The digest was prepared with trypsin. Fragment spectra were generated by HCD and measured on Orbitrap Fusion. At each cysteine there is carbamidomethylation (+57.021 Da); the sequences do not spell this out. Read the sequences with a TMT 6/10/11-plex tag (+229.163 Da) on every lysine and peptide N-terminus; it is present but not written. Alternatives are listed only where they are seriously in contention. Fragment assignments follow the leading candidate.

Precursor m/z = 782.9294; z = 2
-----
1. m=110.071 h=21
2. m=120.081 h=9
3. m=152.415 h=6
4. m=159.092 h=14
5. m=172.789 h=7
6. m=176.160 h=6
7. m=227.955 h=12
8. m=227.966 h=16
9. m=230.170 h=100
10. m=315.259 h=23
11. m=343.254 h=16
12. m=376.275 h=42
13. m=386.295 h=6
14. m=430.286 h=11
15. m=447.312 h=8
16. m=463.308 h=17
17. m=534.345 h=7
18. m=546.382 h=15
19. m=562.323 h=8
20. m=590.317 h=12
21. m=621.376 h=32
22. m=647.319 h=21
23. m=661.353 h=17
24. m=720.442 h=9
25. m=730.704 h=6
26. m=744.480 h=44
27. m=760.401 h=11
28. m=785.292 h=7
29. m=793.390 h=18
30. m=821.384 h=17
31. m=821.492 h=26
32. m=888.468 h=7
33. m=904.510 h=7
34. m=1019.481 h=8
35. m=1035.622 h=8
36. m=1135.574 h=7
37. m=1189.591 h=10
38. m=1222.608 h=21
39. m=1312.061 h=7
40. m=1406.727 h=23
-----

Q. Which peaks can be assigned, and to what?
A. y_1 +K 376.275 | y_3 +GL 546.382 | y_5 +PT 744.480 | y_6 +C 904.510 | y_8 +CA 1135.574 | y_9 +S 1222.608 | b_1 +I 343.254 | b_2 +S 430.286 | b_3 +C 590.317 | b_4 +A 661.353 | b_5 +C 821.384 | b_7 +PT 1019.481 | b_9 +GL 1189.591 | a_1 315.259 | a_3 562.323 | a_5 793.390 | cleaved tag 230.170

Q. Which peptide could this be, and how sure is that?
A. ISCACPTGLK
ID confidence: 99%
Close rivals: none